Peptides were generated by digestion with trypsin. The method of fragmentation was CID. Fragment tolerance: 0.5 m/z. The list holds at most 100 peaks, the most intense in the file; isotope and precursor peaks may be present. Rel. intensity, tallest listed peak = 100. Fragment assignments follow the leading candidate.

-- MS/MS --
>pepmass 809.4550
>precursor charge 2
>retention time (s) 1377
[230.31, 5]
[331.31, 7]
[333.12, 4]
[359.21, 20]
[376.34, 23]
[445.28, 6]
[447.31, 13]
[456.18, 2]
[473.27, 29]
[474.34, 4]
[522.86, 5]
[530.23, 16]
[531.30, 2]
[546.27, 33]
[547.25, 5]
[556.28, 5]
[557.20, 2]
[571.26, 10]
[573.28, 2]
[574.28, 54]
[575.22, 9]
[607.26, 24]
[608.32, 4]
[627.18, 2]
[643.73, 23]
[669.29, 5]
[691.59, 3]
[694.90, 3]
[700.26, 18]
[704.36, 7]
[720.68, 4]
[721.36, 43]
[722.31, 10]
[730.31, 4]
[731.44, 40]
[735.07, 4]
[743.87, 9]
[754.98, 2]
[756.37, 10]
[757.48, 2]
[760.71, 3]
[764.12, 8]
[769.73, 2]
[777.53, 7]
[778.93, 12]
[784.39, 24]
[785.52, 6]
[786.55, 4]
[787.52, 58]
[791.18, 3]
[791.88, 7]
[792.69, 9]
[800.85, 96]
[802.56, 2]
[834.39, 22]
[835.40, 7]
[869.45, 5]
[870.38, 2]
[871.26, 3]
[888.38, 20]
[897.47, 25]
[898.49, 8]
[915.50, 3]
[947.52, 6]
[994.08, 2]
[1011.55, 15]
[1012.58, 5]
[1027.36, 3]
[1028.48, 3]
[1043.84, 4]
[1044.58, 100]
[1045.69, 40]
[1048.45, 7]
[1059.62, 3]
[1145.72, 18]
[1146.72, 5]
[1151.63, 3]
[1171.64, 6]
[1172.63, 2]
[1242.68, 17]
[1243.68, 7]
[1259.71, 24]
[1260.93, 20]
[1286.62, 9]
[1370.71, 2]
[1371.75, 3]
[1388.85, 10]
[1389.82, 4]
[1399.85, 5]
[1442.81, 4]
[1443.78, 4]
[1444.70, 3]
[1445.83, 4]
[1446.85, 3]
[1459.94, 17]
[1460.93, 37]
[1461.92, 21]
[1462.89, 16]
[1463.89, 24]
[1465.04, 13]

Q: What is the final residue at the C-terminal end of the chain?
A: Lysine (K)

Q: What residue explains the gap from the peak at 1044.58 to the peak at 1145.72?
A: The spacing comes out at 101.14. That corresponds to threonine (T), residue mass 101.05.

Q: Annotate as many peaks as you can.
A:
1044.58 y7
800.85 precursor-18(2+)
574.28 b3
721.36 y4
1045.69 y7 isotope
546.27 a3
473.27 b2
897.47 b6
1259.71 y9
607.26 y3
784.39 b5
376.34 y1
834.39 y5
359.21 b1
1145.72 y8
1242.68 b9 or y9-17
1011.55 b7
447.31 y2
722.31 y4 isotope
575.22 b3 isotope
898.49 b6 isotope
835.40 y5 isotope
704.36 y4-17
331.31 a1
1171.64 b8
947.52 y6
445.28 a2
785.52 b5 isotope
1012.58 b7 isotope
1146.72 y8 isotope
556.28 b3-18
522.86 y7(2+)
608.32 y3 isotope
1172.63 b8 isotope
456.18 b2-17
573.28 y8(2+)

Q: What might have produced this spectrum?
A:
  [TMT6plex]-ENTPLLNC[Carbamidomethyl]AK[TMT6plex] - 99%

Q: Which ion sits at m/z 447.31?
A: m/z 447.31 = y2; the last 2 residues (AK), charge 1+.

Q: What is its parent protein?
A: Ephrin-B2 (EFNB2, P52799), residues 94 to 103.

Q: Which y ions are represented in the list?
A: y1, y2, y3, y4, y5, y6, y7, y8 and y9.